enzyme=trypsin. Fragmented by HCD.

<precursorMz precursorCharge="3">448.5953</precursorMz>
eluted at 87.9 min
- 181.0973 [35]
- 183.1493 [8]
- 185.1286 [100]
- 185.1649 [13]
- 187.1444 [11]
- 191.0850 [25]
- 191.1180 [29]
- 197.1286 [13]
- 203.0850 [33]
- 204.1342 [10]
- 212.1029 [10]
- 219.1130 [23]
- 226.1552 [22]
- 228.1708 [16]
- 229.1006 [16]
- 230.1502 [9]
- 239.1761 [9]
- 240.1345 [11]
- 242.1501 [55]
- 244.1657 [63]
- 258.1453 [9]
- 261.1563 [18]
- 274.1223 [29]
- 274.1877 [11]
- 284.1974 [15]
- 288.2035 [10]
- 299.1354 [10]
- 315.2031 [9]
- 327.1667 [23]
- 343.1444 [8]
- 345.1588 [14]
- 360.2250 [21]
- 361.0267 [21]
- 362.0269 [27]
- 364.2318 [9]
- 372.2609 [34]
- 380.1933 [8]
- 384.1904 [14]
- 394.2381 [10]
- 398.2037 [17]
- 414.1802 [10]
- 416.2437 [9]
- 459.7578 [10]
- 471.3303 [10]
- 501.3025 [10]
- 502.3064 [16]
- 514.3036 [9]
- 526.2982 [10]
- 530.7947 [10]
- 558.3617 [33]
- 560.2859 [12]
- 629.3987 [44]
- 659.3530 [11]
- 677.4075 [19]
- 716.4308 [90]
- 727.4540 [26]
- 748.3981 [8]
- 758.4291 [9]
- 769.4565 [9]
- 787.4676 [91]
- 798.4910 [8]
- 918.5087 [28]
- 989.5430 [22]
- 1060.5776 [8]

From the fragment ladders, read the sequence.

The precursor's neutral mass is 1342.764 Da, given m/z 448.5953 and charge 3+.

y-ion ladder, read starting at the C-terminus, from H2O plus a proton (19.018):
y2 244.1657: +225.1479 = possibly K + P
y3 372.2609: +128.0952 = K
y4 471.3303: +99.0694 = V
y5 558.3617: +87.0314 = S
y6 629.3987: +71.0370 = A
y7 716.4308: +87.0321 = S
y8 787.4676: +71.0368 = A
y9 918.5087: +131.0411 = M
y10 989.5430: +71.0343 = A
y11 1060.5776: +71.0346 = A
From the last y ion to the intact peptide (MH+): 283.19 = an unread stretch

From a start of one proton (1.007), the b ions read from the N-terminal end:
b2 185.1286: +184.1213 = possibly A + L/I
b3 284.1974: +99.0688 = V

Combined: (184.1213 Da)VAAMASASVK(225.1479 Da). These steps give only the mass of each gap.

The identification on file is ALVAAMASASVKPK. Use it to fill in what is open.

- AL: calculated 184.121, observed 184.1213
- PK: calculated 225.148, observed 225.1479
Its calculated mass is 1342.764 Da, and the precursor gives 1342.764.

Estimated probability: 99%
Ion assignments: 185.1286 = b2, 203.0850 = internal-AM, 226.1552 = y2-H2O, 228.1708 = internal-VK, 240.1345 = internal-ASV-H2O, 242.1501 = internal-VAA, 244.1657 = y2, 258.1453 = internal-ASV, 274.1223 = internal-AAM, 284.1974 = b3, 315.2031 = y6++, 345.1588 = internal-AAMA, 372.2609 = y3, 394.2381 = y8++, 459.7578 = y9++, 471.3303 = y4, 530.7947 = y11++, 558.3617 = y5, 629.3987 = y6, 716.4308 = y7, 769.4565 = y8-H2O, 787.4676 = y8, 918.5087 = y9, 989.5430 = y10, 1060.5776 = y11